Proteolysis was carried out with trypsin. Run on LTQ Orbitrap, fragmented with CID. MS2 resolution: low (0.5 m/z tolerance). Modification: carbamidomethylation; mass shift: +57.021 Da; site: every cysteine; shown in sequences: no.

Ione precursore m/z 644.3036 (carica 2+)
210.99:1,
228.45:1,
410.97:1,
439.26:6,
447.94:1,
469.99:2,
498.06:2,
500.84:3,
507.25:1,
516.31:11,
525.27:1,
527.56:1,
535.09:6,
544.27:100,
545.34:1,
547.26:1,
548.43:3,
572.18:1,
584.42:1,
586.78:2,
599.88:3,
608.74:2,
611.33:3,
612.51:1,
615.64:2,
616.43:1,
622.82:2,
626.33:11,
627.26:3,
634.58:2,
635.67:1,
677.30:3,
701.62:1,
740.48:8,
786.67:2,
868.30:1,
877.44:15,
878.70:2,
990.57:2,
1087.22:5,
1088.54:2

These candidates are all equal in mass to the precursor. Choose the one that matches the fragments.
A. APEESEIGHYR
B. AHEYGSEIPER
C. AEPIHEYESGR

Best fit: C

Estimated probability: 0.99
Peaks accounted for:
* 439.26 = y7^2
* 544.27 = y9^2
* 548.43 = b5
* 599.88 = y10-H2O^2
* 608.74 = y10^2
* 611.33 = y5
* 612.51 = y5 M+1
* 677.30 = b6
* 740.48 = y6
* 877.44 = y7